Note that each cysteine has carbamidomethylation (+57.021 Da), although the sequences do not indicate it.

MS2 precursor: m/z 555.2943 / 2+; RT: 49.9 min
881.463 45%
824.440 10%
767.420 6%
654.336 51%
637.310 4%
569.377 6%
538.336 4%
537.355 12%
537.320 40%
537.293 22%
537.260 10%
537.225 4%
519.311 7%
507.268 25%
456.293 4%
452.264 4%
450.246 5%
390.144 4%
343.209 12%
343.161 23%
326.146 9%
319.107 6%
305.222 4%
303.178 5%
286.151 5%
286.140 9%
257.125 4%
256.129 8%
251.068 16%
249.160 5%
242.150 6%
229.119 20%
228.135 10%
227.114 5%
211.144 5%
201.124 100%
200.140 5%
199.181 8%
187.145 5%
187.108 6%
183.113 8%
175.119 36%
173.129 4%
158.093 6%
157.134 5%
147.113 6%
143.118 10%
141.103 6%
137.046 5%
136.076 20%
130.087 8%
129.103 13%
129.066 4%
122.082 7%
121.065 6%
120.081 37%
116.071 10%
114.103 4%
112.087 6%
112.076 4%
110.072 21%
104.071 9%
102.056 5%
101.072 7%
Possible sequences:
#1 DLGGIFGFQR (confidence 50%)
#2 DIGGIFGFQR (confidence 50%)
These differ only by I and L, which have the same mass.
Precursor neutral mass: 1108.574 Da
Marked peaks under the best match:
m/z 101.07: imm. Q
m/z 112.09: imm. R-NH3
m/z 120.08: imm. F
m/z 158.09: y1-NH3
m/z 175.12: y1
m/z 201.12: a2
m/z 228.14: int(LGG)
m/z 229.12: b2
m/z 286.14: b3
m/z 286.15: y2-NH3
m/z 303.18: y2
m/z 343.16: b4
m/z 450.25: y3
m/z 507.27: y4
m/z 637.31: y5-NH3
m/z 654.34: y5
m/z 767.42: y6
m/z 824.44: y7
m/z 881.46: y8

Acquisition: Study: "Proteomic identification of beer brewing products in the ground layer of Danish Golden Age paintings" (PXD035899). Sample details: material: painting ground layer (canvas). Digest: trypsin. Instrument: Q Exactive HF (fragmentation by HCD).